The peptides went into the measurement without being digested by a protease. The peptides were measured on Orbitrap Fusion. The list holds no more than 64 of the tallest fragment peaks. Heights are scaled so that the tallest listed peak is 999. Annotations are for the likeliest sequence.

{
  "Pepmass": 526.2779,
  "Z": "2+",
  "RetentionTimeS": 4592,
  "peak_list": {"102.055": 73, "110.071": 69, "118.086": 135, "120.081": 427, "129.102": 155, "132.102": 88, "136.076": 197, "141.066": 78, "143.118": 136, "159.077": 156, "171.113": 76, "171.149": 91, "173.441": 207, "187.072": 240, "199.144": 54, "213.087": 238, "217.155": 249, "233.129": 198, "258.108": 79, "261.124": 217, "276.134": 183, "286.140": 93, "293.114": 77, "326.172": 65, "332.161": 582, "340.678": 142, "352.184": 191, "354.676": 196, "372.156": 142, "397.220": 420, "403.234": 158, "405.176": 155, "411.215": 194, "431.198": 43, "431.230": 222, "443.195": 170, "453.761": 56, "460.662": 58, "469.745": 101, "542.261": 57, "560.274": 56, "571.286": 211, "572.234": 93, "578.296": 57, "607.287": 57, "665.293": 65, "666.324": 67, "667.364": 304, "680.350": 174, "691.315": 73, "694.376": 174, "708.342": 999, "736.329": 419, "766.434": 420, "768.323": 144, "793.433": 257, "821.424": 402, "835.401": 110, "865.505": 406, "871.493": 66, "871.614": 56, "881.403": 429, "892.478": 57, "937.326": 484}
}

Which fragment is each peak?
| m/z | ion |
|---|---|
| 118.086 | y1+ |
| 217.155 | y2+ |
| 276.134 | b2+ |
| 405.176 | b3+ |
| 665.293 | b5+ |
| 736.329 | b6+ |
| 835.401 | b7+ |
| 199.144 | y2-H2O+ |
| 102.055 | immonium E |
| 120.081 | immonium F |
| 136.076 | immonium Y |

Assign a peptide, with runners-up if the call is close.
FQEPYAVVV - 99%

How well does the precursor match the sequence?
The expected m/z is 526.2766, making the error +2.5 ppm.